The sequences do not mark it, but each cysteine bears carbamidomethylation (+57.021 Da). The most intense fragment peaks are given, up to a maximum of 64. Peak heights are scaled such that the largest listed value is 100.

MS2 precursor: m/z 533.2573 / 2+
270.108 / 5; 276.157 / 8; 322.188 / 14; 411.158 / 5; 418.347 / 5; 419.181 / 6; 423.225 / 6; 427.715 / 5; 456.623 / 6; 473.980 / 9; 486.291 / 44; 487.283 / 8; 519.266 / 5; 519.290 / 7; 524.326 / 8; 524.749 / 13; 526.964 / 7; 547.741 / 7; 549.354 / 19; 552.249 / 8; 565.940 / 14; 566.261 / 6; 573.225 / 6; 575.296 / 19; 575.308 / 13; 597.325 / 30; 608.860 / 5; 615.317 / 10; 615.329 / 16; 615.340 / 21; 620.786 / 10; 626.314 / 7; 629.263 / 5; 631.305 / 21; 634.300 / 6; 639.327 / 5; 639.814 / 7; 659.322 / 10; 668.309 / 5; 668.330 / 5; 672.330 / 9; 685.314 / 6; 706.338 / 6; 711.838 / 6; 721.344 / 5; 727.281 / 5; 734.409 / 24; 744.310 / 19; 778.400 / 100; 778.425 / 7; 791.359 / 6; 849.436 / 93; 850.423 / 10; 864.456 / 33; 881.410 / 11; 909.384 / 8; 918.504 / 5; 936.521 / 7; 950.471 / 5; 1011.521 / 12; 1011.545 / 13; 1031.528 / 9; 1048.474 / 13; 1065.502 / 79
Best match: DTAYEPIEK [almost certain]
Modified residues: none
Calculated monoisotopic mass: 1064.5026 Da
Precursor mass error: -2.4 ppm
Cleavages seen: 6 of 8
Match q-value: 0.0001
From protein: OmpH family outer membrane protein (D1631_04805, A0A3M7LE65)
Position in protein: 114-122
Organism: Chryseobacterium nematophagum
Order not fixed by the main ion series: P6-I7, E8-K9
Matched peaks: 270.108 -> b(3)-H2O, 276.157 -> y(2), 486.291 -> y(4), 524.749 -> precursor-NH3^2, 597.325 -> y(5)-H2O, 615.340 -> y(5), 778.400 -> y(6), 849.436 -> y(7), 950.471 -> y(8)

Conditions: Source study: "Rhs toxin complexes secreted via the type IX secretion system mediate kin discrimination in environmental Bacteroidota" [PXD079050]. The sample comes from Chryseobacterium nematophagum. Protein digestion was performed with trypsin. The mass spectrometer used for acquisition was timsTOF HT.